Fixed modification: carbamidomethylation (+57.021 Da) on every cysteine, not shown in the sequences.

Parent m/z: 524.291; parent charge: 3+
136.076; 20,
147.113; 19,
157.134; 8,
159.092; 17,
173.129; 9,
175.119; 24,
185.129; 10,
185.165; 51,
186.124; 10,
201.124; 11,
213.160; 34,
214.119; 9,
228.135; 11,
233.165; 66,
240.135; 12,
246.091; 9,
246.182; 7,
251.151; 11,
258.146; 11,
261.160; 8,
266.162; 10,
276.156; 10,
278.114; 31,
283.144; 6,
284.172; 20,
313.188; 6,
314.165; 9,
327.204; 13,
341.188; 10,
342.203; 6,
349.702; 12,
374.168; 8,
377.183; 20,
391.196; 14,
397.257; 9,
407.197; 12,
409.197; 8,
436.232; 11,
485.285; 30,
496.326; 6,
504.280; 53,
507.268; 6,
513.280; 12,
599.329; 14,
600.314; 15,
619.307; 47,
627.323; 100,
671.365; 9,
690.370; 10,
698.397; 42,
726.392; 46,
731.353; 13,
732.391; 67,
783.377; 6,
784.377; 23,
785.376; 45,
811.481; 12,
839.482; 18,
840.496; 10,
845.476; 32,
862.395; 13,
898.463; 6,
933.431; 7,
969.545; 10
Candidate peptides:
1. IRENNVIIDISER (99%)
PTMs: none; Calculated mass: 1569.8475 Da; Matched intensity: 45%; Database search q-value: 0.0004; From protein: Glycine--tRNA ligase beta subunit (glyS, Q8RH44); Protein's organism: Fusobacterium nucleatum; Observed mass: 1569.851 Da; Order taken from the database: I1-N4, S11-E12
Matched peaks: 175.119 y1+ | 391.196 y3+ | 504.280 y4+ | 619.307 y5+ | 732.391 y6+ | 845.476 y7+ | 513.280 b4+ | 627.323 b5+ | 314.165 b5++ | 726.392 b6+ | 839.482 b7+ | 374.168 y3-NH3+ | 690.370 b12-NH3++ | 485.285 a4+ | 599.329 a5+ | 698.397 a6+ | 811.481 a7+ | 327.204 int(NVI) | 342.203 int(IID)

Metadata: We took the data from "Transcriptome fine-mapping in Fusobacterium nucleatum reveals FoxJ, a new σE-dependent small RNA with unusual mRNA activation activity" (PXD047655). The sample is from Fusobacterium nucleatum subsp. nucleatum ATCC 23726. Sample conditions: strain: ATCC 23726; material: cells; genome: NZ_CP028109.1. The peptides come from proteins digested with trypsin. Data were collected with HCD fragmentation on Orbitrap Fusion.